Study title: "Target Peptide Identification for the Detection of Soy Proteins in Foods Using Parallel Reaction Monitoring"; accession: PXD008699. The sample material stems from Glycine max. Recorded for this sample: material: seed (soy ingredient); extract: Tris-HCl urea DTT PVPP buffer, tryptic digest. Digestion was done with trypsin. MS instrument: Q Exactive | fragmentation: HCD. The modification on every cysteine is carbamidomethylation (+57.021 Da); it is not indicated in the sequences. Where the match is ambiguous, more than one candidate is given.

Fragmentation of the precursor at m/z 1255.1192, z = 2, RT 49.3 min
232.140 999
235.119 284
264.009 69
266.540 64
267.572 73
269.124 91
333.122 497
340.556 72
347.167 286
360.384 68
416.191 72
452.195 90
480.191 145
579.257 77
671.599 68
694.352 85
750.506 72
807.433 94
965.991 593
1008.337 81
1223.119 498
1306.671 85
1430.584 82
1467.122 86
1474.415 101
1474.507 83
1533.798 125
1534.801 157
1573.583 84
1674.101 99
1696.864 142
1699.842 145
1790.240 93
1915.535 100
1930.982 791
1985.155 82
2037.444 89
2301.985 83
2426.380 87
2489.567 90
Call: NAM[+15.9949]FVPHYNLNANSIIYALN[+0.9840]GR (prob. 90%)
Modifications: oxidation on M3 and deamidation on N20
Chemical formula: C112H169N31O33S
Precursor error: +0.7 ppm
Bond coverage: 10 of 21
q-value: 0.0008
Order not fixed by the main ion series: N1-M3, P6-H7, N9-L10, N11-I15, Y17-L19, G21-R22
Matched peaks: {"y2": 232.140, "int. PH": 235.119, "b3-CH4SO": 269.124, "b3": 333.122, "y3": 347.167, "b4-CH4SO": 416.191, "a4": 452.195, "b4": 480.191, "b5": 579.257, "y6": 694.352, "y7": 807.433, "y17 2+": 965.991, "prec-CH4SO 2+": 1223.119, "y12": 1306.671, "y14": 1533.798, "y14 isotope": 1534.801, "y15": 1696.864, "y17": 1930.982}